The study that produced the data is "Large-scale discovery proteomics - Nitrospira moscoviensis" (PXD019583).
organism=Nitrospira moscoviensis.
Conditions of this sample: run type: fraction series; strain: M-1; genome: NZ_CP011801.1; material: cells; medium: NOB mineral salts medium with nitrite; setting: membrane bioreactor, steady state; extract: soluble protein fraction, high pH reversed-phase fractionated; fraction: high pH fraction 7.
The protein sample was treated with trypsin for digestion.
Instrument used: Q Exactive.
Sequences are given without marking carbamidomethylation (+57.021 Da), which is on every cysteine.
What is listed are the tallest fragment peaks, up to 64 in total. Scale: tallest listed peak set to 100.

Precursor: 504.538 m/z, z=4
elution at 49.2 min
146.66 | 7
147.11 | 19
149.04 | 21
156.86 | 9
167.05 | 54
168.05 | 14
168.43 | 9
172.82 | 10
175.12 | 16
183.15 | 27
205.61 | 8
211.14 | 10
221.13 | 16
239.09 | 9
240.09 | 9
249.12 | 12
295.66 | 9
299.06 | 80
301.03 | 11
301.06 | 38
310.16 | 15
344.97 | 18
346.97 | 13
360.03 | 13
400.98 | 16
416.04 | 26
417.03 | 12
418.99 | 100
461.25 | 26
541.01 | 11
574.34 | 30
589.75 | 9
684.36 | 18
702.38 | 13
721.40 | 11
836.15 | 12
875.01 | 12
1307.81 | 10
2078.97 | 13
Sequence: VAHEIKNPLTPIQLSAQR
Estimated confidence: about even
Fragment annotation:
574.34,y5+
461.25,y4+
175.12,y1+
702.38,y6+
721.40,b13++